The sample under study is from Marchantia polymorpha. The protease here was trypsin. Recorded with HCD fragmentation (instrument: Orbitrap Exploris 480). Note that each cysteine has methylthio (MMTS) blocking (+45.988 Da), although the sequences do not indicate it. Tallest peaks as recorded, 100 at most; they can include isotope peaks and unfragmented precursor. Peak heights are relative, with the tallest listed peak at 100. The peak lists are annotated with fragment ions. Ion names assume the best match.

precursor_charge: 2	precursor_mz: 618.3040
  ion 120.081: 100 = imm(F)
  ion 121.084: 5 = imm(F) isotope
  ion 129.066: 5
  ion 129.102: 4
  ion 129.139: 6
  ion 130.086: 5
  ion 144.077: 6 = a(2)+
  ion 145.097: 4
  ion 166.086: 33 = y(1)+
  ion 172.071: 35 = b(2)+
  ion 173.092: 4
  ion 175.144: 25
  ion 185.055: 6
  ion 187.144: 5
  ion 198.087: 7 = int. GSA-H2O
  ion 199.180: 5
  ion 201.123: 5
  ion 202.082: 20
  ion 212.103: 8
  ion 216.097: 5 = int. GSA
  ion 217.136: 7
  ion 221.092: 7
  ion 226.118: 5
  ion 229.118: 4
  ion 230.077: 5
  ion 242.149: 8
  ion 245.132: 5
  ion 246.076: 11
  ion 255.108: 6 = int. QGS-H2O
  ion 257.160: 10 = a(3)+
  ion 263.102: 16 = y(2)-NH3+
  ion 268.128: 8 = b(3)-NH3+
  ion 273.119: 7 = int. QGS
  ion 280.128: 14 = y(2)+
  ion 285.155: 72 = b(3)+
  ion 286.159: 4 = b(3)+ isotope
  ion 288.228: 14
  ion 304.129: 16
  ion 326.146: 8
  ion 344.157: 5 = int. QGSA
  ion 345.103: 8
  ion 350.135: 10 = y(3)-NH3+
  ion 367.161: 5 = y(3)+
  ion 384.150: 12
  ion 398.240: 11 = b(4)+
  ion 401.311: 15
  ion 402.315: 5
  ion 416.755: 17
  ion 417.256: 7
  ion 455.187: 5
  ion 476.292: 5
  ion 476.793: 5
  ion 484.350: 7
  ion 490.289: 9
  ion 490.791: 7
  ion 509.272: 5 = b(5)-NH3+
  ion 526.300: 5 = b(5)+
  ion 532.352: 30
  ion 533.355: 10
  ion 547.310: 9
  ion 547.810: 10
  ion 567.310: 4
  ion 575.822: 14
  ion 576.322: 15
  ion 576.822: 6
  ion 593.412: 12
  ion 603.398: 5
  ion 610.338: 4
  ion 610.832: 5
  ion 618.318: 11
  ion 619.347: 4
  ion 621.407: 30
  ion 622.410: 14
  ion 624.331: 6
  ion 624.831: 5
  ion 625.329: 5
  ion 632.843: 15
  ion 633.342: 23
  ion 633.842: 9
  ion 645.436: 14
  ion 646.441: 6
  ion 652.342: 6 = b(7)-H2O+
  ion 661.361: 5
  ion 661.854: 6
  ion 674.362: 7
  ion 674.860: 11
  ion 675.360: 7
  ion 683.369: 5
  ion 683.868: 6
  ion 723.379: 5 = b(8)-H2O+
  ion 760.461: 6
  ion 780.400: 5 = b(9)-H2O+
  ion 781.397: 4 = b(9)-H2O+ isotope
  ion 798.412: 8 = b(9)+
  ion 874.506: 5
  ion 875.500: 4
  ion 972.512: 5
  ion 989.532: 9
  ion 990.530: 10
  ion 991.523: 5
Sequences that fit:
* NGLLQGSAGASNF, 0.99
Formula: C52H82N16O19
Theoretical neutral mass: 1234.5942 Da
Error: -0.6 ppm
Bonds covered: 8 of 12
Precursor neutral mass: 1234.593 Da
Stretches of unproven order: N1-G2, G6-G9